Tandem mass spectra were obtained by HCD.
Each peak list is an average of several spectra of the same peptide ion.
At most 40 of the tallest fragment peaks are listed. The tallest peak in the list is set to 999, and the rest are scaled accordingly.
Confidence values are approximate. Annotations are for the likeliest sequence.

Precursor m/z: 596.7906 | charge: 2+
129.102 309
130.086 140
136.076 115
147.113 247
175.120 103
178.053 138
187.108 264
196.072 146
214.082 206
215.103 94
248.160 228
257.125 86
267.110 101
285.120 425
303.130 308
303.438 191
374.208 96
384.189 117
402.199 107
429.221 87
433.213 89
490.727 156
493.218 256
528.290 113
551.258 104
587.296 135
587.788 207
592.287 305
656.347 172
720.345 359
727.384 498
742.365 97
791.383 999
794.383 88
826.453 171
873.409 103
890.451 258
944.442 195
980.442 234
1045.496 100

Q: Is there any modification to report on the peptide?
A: Yes, it has oxidation on M10.

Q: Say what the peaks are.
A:
m/z 175.120: y1 +R
m/z 493.218: y4 +NM[+15.9949]G
m/z 592.287: y5 +V
m/z 720.345: y6 +Q
m/z 791.383: y7 +A
m/z 890.451: y8 +V
m/z 303.130: b4
m/z 402.199: b5 +V
m/z 429.221: y4-CH4SO
m/z 528.290: y5-CH4SO
m/z 656.347: y6-CH4SO
m/z 727.384: y7-CH4SO
m/z 826.453: y8-CH4SO
m/z 214.082: b3-H2O
m/z 285.120: b4-H2O
m/z 384.189: b5-H2O
m/z 374.208: a5
m/z 587.788: precursor-H2O^2

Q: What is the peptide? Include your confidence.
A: GSSAVAQVNM[+15.9949]GR, probability 99%

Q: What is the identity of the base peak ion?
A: The peak at m/z 791.383 comes from y7, that is, the last 7 residues (AQVNMGR), charge 1+.

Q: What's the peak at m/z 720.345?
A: At m/z 720.345: y6, corresponding to the last 6 residues (QVNMGR), charge 1+.